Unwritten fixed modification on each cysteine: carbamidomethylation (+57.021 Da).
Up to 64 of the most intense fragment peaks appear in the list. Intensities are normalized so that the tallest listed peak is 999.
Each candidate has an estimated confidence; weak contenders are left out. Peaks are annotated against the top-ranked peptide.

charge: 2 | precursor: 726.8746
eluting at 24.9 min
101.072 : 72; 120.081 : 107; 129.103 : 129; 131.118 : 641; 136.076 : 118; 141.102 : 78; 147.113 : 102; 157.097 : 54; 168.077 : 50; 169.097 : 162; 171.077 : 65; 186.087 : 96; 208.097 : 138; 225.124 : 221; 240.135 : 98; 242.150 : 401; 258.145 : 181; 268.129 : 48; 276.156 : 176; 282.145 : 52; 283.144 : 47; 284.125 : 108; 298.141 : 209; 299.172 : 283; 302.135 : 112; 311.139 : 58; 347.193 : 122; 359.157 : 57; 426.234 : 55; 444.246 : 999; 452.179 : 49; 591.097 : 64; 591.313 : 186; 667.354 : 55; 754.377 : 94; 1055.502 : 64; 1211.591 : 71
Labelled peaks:
* 147.11 = y1+
* 276.16 = y2+
* 347.19 = y3+
* 444.25 = y4+
* 591.31 = y5+
* 754.38 = y6+
* 1055.50 = y9+
* 1211.59 = y11+
* 242.15 = b2+
* 299.17 = b3+
* 129.10 = y1-H2O+
* 258.15 = y2-H2O+
* 426.23 = y4-H2O+
* 225.12 = b2-NH3+
* 282.15 = b3-NH3+
* 141.10 = int. PA-CO
* 157.10 = int. GV
* 169.10 = int. PA
* 186.09 = int. QG
* 283.14 = int. YF-CO
* 284.13 = int. VDS-H2O
* 298.14 = int. PAE
* 302.14 = int. VDS
* 311.14 = int. YF
* 359.16 = int. GVDS
* 101.07 = Q immonium
* 120.08 = F immonium
* 136.08 = Y immonium
Candidate: LQGVDSVYFPAEK 0.99
Modifications: none; Chemical formula: C67H101N15O21; Intensity explained: 79%; Bond coverage: 9 of 12; Precursor neutral mass: 1451.735 Da; Residues the ladder does not order: L1-Q2, D5-V7

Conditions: The digesting enzyme was trypsin. Acquired on Q Exactive.